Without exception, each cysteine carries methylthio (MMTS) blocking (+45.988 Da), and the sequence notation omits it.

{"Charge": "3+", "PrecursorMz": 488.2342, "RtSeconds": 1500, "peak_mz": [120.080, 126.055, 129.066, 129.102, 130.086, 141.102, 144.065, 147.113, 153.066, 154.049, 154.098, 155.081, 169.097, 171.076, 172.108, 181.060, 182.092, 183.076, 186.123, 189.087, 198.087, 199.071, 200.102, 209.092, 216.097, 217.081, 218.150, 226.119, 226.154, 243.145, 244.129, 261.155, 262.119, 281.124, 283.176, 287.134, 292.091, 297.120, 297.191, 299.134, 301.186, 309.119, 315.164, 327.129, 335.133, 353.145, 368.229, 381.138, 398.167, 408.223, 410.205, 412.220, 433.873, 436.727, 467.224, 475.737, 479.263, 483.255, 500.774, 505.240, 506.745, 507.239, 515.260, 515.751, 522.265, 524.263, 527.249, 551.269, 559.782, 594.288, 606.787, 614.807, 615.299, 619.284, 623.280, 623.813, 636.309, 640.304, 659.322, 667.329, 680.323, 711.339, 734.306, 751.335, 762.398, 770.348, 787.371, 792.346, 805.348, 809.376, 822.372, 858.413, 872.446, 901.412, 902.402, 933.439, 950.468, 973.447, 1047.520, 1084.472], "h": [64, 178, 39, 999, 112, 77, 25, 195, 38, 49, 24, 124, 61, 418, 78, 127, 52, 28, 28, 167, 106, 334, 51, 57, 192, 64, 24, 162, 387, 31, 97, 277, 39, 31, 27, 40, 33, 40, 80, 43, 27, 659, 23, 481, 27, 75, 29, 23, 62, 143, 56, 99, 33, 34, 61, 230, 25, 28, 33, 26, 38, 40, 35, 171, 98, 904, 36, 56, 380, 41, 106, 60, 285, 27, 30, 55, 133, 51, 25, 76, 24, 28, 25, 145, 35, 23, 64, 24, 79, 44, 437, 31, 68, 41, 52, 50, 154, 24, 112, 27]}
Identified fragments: 147.113 [y1] | 261.155 [y2] | 408.223 [y3] | 522.265 [y4] | 636.309 [y5] | 751.335 [y6] | 822.372 [y7] | 950.468 [y8] | 475.737 [y8++] | 1047.520 [y9] | 524.263 [y9++] | 559.782 [y10++] | 623.813 [y11++] | 667.329 [y12++] | 217.081 [b2] | 129.102 [y1-H2O] | 130.086 [y1-NH3] | 243.145 [y2-H2O] | 244.129 [y2-NH3] | 505.240 [y4-NH3] | 619.284 [y5-NH3] | 734.306 [y6-NH3] | 805.348 [y7-NH3] | 933.439 [y8-NH3] | 467.224 [y8-NH3++] | 515.260 [y9-H2O++] | 515.751 [y9-NH3++] | 551.269 [y10-NH3++] | 614.807 [y11-H2O++] | 615.299 [y11-NH3++] | 199.071 [b2-H2O] | 327.129 [b3-H2O] | 398.167 [b4-H2O] | 809.376 [b8-H2O] | 189.087 [a2] | 141.102 [internal-AP-CO] | 169.097 [internal-AP] | 172.108 [internal-QA-CO] | 198.087 [internal-SQ-H2O] | 200.102 [internal-QA] | 216.097 [internal-SQ] | 226.154 [internal-PK] | 262.119 [internal-NF] | 287.134 [internal-SQA] | 297.191 [internal-APK] | 315.164 [internal-KAD] | 368.229 [internal-APKA] | 412.220 [internal-PKAD] | 640.304 [internal-PKADNN] | 120.080 [imm F]
Best candidate: ESQAPKADNNFNK
Reliability: firm
Formula: C61H95N19O23
Mass error: -2.8 ppm
Share of listed intensity explained: 71%
Cleavages seen: 12 of 12
Protein's organism: Staphylococcus aureus
Specificity: one end was not made by the enzyme

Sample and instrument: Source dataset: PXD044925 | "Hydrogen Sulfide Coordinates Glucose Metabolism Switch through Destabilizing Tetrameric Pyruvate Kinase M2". Organism: Homo sapiens. Experimental condition: strain: MDA-MB-231; material: cell lysate; treatment: sodium hydrosulfide (NaHS); dose: 100 nM for 30 min; extract: anti-PKM2 immunoprecipitation. Enzyme: trypsin. The data were collected using HCD fragmentation.